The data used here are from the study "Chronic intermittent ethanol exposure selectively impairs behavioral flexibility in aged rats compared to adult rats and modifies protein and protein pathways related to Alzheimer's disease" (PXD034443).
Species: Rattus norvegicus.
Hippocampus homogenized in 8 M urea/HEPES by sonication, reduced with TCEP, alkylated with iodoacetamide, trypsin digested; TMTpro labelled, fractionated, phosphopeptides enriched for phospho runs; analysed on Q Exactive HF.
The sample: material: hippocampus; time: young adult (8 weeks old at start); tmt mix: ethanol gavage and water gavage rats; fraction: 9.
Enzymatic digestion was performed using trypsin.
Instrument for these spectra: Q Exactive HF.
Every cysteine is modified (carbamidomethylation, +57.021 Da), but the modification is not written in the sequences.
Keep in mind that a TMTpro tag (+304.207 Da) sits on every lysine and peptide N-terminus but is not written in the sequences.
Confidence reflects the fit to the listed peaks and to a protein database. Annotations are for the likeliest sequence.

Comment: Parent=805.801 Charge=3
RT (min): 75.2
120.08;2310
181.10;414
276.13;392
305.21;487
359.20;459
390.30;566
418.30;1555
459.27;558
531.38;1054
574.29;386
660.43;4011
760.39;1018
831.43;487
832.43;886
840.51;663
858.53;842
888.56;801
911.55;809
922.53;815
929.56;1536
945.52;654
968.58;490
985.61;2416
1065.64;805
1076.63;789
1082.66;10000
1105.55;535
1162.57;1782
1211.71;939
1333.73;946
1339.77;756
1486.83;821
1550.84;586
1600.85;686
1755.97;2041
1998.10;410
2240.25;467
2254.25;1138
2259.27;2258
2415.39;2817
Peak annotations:
mz,ion
120.08,Imm-F
276.13,internal FQ
305.21,cleaved tag
359.20,y3
390.30,a1
418.30,b1
531.38,b2
660.43,b3
840.51,b5-H2O
858.53,b5
888.56,y5
911.55,b6-H2O
929.56,b6
968.58,y6-NH3
985.61,y6
1065.64,y7-NH3
1076.63,b7
1082.66,y7
1211.71,y8
1333.73,b9
1339.77,y9
1486.83,y10
1755.97,y13
1998.10,y15
2415.39,p
First choice: ILEPTAFQEPPPKPSR (prob. 99%)
Modified residues: only the fixed ones; Calculated monoisotopic mass: 2414.3819 Da; Matched intensity: 75%; Cleavages seen: 11 of 15; From protein: Protein-tyrosine kinase 2-beta (Ptk2b, P70600); Position in protein: 704-719; Taxon: Rattus norvegicus; Measured neutral mass: 2414.381 Da; Order not fixed by the main ion series: P4-T5, P12-K13, P14-R16